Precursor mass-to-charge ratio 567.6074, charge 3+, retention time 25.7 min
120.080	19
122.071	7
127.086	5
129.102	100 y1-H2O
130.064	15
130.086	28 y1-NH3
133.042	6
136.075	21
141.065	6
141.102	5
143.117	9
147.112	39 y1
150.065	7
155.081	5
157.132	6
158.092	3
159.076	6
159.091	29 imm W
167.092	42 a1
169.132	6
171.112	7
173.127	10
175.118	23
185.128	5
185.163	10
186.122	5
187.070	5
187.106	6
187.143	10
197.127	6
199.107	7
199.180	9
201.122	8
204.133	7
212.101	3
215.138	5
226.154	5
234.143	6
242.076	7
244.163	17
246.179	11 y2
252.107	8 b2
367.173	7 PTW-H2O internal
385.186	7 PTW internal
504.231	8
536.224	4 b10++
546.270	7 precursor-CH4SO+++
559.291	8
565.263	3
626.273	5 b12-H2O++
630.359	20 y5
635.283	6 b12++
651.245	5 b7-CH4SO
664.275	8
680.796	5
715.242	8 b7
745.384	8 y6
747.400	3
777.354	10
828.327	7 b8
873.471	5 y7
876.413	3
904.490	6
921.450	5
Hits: {"(+57.02)-HGGSGDM(+15.99)LKDPTWVK": "about even", "H(+57.02)GGSGDM(+15.99)LKDPTWVK": "less likely"}
Localization is not certain.
Measured neutral mass: 1699.800 Da

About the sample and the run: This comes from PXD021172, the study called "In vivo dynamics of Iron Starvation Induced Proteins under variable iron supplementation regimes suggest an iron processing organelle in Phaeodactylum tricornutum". This sample is of Phaeodactylum tricornutum origin. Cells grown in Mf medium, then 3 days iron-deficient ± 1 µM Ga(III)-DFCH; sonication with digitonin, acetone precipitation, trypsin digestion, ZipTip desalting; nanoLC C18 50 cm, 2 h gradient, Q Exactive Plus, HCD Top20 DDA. Sample conditions: material: cells. The digestion used trypsin. The spectra were recorded on Q Exactive Plus.